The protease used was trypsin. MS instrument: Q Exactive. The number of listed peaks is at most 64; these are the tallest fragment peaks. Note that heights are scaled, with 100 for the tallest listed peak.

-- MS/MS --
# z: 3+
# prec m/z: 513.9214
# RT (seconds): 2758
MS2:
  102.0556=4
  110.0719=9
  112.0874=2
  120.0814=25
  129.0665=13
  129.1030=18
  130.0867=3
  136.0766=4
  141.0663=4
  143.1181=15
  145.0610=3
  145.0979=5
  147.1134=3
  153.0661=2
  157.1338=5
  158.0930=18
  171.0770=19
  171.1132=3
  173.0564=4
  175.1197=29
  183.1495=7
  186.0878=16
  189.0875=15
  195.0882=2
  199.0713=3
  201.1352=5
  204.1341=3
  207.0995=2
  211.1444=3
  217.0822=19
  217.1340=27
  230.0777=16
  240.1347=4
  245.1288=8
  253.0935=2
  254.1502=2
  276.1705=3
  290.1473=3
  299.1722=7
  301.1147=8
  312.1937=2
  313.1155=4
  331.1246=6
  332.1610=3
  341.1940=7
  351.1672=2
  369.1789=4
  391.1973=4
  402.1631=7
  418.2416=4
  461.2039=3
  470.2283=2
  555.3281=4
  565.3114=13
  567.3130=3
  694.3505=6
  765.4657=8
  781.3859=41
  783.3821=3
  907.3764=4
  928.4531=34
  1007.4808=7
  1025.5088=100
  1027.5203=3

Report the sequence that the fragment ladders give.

The neutral mass calculated from the precursor m/z 513.9214 and charge 3+ is 1538.742 Da.

y series, read from the C-terminus, beginning at water plus a proton (19.018):
y1 175.1197: +156.1019 = R
y2 290.1473: +115.0276 = D
y3 418.2416: +128.0943 = K
y4 565.3114: +147.0698 = F
y5 694.3505: +129.0391 = E
y6 781.3859: +87.0354 = S
y7 928.4531: +147.0672 = F
y8 1025.5088: +97.0557 = P
From the last y ion to the whole peptide (MH+): 514.24 = an unassigned stretch

Take a proton (1.007) as the start and read the b series from the N-terminus:
b2 217.0822: +216.0749 = a gap that fits D + T, or E + S (order open)
b3 331.1246: +114.0424 = N
b4 402.1631: +71.0385 = A

b 402.1631 plus y 1025.5088 differs from the neutral mass plus two protons by 113.09 = L/I

What the steps support is (216.0749 Da)NALPFSEFKDR; they leave the rest open. Mass does not tell L from I, so L stands for either.

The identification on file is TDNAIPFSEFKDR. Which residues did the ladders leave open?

TD weighs 216.075, for the gap of 216.0749.
Total: 1538.737 Da calculated, 1538.742 Da from the precursor.

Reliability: 0.99
Assigned peaks:
mz,ion
1025.5088,y8
781.3859,y6
928.4531,y7
175.1197,y1
217.1340,internal PF-CO
120.0814,imm F
217.0822,b2
158.0930,y1-NH3
186.0878,internal NA
230.0777,internal DN
189.0875,a2
565.3114,y4
301.1147,internal DNA
245.1288,internal PF
402.1631,b4
299.1722,internal NAI
183.1495,internal IP-CO
331.1246,b3
694.3505,y5
102.0556,imm E
418.2416,y3
391.1973,y6++
313.1155,b3-H2O
211.1444,internal IP
276.1705,internal FK
199.0713,b2-H2O
290.1473,y2
461.2039,internal PFSE
332.1610,internal PFS
112.0874,imm R-NH3